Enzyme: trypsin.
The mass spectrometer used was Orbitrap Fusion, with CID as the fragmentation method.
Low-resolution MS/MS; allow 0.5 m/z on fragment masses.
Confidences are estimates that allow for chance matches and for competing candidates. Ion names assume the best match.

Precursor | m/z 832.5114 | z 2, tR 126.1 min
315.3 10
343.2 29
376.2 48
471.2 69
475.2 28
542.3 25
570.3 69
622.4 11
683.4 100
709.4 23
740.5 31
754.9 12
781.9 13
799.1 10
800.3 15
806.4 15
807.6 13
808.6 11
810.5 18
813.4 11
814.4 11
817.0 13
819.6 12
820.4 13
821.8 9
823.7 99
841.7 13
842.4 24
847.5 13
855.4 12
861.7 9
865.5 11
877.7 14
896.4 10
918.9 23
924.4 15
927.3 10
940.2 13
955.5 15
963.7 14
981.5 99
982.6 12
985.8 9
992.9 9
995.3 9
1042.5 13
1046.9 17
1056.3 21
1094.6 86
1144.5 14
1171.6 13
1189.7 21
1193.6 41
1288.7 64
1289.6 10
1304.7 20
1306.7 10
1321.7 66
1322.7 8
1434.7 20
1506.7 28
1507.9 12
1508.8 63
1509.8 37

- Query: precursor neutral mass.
  Mass (neutral) 1663.008 Da, computed as (m/z − 1.00728) × 2.

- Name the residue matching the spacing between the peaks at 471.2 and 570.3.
  The match is valine (V): gap 99.1, residue mass 99.1.

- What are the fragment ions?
  376.2  y1 +K[+229.1629]
475.2  y2 +V
622.4  y3 +F
709.4  y4 +S
924.4  y6 +TN
981.5  y7 +G
1094.6  y8 +L
1193.6  y9 +V
1321.7  y10 +Q
343.2  b1 +[+229.1629]-L
471.2  b2 +Q
570.3  b3 +V
683.4  b4 +L
740.5  b5 +G
955.5  b7 +TN
1042.5  b8 +S
1189.7  b9 +F
1288.7  b10 +V
806.4  y5-NH3
1304.7  y10-NH3
1171.6  b9-H2O
315.3  a1
542.3  a3
813.4  a6
823.7  parent-H2O++
982.6  y7 isotope
1289.6  b10 isotope
1322.7  y10 isotope

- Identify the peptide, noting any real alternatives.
  [+229.1629]-LQVLGTNSFVK[+229.1629] (confidence 99%)

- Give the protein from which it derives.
  Protein EFR3 homolog A (EFR3A, Q14156), residues 115 to 125.

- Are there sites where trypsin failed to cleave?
  Missed cleavages: none.